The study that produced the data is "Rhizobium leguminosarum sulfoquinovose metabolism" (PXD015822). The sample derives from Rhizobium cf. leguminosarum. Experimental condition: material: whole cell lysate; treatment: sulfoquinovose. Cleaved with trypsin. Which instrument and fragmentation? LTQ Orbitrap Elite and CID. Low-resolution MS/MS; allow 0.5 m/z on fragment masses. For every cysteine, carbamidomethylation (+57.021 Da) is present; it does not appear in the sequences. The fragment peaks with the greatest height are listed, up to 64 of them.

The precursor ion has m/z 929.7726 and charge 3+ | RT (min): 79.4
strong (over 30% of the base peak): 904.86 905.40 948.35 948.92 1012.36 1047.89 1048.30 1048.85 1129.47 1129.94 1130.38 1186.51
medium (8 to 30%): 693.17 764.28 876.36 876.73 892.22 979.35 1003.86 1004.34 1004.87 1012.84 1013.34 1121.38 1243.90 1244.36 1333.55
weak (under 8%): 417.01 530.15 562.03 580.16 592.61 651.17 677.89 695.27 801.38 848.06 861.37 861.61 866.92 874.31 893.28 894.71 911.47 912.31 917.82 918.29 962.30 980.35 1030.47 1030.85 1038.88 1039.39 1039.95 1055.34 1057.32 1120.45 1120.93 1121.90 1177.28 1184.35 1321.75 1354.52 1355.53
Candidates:
#1 GMIDLYAQSGGNIIAVEECAPDQAHK (prob. 0.99)
Modifications: only the fixed ones; Elemental formula: C118H187N33O41S2; Error: -1.6 ppm; Matched intensity: 48%; Residues the ladder does not order: G1-D4, N12-I14, A15-V16, E18-A20, P21-K26
Annotation: 1048.30 y_20^2, 1129.47 y_21^2, 904.86 y_17^2, 948.92 y_18^2, 1012.36 y_19^2, 1186.51 y_22^2, 1243.90 y_23^2 or b_24-H2O^2, 1003.86 y_19-NH3^2 or y_19-H2O^2, 876.73 y_16^2, 979.35 b_9, 693.17 b_6, 764.28 b_7, 892.22 b_8, 695.27 y_6, 530.15 b_5, 980.35 b_9 M+1, 1184.35 y_10, 848.06 y_15^2, 874.31 b_8-H2O, 962.30 b_9-NH3, 893.28 b_8 M+1, 677.89 y_12^2, 1354.52 y_12, 580.16 y_5-H2O, 1055.34 y_9, 1355.53 y_12 M+1, 417.01 b_4